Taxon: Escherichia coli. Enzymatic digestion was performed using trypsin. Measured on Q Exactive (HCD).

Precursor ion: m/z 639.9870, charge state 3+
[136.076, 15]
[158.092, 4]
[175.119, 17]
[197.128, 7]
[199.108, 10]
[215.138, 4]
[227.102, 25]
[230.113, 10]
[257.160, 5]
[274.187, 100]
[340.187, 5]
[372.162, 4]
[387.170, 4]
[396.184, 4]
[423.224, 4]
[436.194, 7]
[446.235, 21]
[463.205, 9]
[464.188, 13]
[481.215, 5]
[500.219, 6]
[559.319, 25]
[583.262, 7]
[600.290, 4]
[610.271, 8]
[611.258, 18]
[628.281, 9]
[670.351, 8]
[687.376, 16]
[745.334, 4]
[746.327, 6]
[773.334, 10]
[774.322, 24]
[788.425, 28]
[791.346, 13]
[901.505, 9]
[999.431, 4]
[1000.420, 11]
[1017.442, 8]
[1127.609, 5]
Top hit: QQSHFYPEITQIGDVR
Estimated confidence: very high
PTMs: none
Elemental formula: C85H128N24O27
Theoretical neutral mass: 1916.9381 Da
Matched intensity: 94%
Cleavages seen: 10 of 15
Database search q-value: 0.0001
Precursor neutral mass: 1916.939 Da
Stretches of unproven order: Q1-H4, P7-E8, G13-D14
Interpreted peaks: y1 (175.119) | y2 (274.187) | y4 (446.235) | y5 (559.319) | y6 (687.376) | y7 (788.425) | y8 (901.505) | y10 (1127.609) | b4 (481.215) | b5 (628.281) | b6 (791.346) | b8 (1017.442) | y1-NH3 (158.092) | y2-NH3 (257.160) | y6-NH3 (670.351) | b4-H2O (463.205) | b4-NH3 (464.188) | b5-H2O (610.271) | b5-NH3 (611.258) | b6-H2O (773.334) | b6-NH3 (774.322) | b6-H2O++ (387.170) | b7-NH3++ (436.194) | b8-H2O (999.431) | b8-NH3 (1000.420) | b8-H2O++ (500.219) | a5 (600.290) | IT-H2O internal (197.128) | PE-CO internal (199.108) | IT internal (215.138) | PE internal (227.102) | TQ internal (230.113) | PEI internal (340.187) | imm Y (136.076)